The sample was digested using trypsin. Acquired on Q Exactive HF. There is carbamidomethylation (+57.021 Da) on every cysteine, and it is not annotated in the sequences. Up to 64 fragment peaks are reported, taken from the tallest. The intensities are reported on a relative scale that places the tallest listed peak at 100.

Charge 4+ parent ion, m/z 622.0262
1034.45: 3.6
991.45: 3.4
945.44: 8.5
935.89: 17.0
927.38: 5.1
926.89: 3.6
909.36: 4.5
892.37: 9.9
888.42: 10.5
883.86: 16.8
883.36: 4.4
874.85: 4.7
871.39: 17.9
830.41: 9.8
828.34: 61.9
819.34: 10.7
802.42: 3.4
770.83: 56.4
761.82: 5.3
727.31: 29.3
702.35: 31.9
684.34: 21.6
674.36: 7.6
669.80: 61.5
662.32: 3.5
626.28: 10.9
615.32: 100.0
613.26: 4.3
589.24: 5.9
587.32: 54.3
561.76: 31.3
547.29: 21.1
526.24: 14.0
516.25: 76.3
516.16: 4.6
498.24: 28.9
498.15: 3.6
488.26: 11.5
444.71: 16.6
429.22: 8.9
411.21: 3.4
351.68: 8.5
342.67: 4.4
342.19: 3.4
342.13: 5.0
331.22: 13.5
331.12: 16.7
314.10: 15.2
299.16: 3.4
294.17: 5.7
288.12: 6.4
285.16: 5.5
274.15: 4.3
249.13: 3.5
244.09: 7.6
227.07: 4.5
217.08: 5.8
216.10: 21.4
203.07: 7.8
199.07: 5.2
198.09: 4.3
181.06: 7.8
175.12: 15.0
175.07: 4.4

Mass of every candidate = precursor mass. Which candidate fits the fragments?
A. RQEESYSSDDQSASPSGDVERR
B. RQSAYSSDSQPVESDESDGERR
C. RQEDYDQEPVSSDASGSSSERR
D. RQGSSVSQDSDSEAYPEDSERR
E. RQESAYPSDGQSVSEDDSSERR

RQGSSVSQDSDSEAYPEDSERR, choice D. A count of matched b and y ions gives 4 for A, 4 for B, 7 for C, 25 for D and 6 for E.

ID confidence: confident, 99%
Annotated peaks: y1 at 175.12, y2 at 331.22, y4 at 547.29, y4^2+ at 274.15, y5 at 662.32, y7 at 888.42, y7^2+ at 444.71, y8^2+ at 526.24, y9^2+ at 561.76, y10^2+ at 626.28, y11^2+ at 669.80, y12^2+ at 727.31, y13^2+ at 770.83, y14^2+ at 828.34, y15^2+ at 892.37, y16^2+ at 935.89, b2 at 285.16, b3 at 342.19, b4 at 429.22, b5 at 516.25, b6 at 615.32, b7 at 702.35, b7^2+ at 351.68, b8 at 830.41, b9 at 945.44, y7-NH3 at 871.39, y8-NH3 at 1034.45, y13-H2O^2+ at 761.82, y14-H2O^2+ at 819.34, y15-H2O^2+ at 883.36, y15-NH3^2+ at 883.86, y16-H2O^2+ at 926.89, b4-H2O at 411.21, b5-H2O at 498.24, b6-H2O^2+ at 299.16, b7-H2O at 684.34, b7-H2O^2+ at 342.67, a5 at 488.26, a6 at 587.32, a7 at 674.36, a8 at 802.42, SS internal at 175.07, SQ-H2O internal at 198.09, SE-H2O internal at 199.07, DS internal at 203.07, SQ internal at 216.10, SE internal at 217.08, QD internal at 244.09, SEA internal at 288.12, SQD internal at 331.12, PED internal at 342.13, y16-H2O^2+ iso1 at 927.38